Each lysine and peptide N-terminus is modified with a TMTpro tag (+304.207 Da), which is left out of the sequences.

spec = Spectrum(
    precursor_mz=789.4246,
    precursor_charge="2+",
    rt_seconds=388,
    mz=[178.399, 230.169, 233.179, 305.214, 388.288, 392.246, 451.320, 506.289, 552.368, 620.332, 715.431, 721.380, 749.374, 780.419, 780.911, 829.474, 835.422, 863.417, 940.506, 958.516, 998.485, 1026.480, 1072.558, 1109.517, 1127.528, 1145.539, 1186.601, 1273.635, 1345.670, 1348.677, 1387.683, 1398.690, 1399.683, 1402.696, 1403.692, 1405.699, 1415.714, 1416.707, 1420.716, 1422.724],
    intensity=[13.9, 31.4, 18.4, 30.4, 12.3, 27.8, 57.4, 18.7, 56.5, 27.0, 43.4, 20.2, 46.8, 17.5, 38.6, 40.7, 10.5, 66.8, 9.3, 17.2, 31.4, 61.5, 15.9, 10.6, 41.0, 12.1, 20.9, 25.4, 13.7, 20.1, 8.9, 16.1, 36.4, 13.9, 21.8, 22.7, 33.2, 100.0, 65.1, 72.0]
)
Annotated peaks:
* 863.42 = b5
* 1026.48 = b6
* 451.32 = y1
* 552.37 = y2
* 749.37 = b4
* 715.43 = y3
* 1127.53 = b7
* 829.47 = y4
* 780.91 = precursor-17(2+)
* 998.49 = a6
* 305.21 = tag ion
* 392.25 = b1
* 620.33 = b3
* 1186.60 = y7
* 721.38 = a4
* 506.29 = b2
* 780.42 = precursor-18(2+)
* 958.52 = y5
* 1072.56 = y6
* 1109.52 = b7-18
* 835.42 = a5
* 940.51 = y5-18
Best match: SNNENYTK - 99%
Modifications: only the fixed ones
Monoisotopic mass: 1576.8342 Da
Precursor mass error: +0.3 ppm
Intensity explained: 57%
Backbone bonds with an ion: 7 of 7
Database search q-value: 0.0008
Source protein: Tropomyosin-2 (TPM2, P40414)
Protein positions: 79-86
Organism: Saccharomyces cerevisiae
Residues the ladder does not order: none

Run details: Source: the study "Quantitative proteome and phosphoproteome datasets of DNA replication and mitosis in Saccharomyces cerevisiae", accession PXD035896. The sample analysed here came from Saccharomyces cerevisiae. Experimental condition: strain: W303; material: cells; genotype: wild type; medium: YEPD (yeast extract, peptone, glucose); method: TMT isobaric labelling. Enzyme used for proteolysis: trypsin. Frag. method: HCD.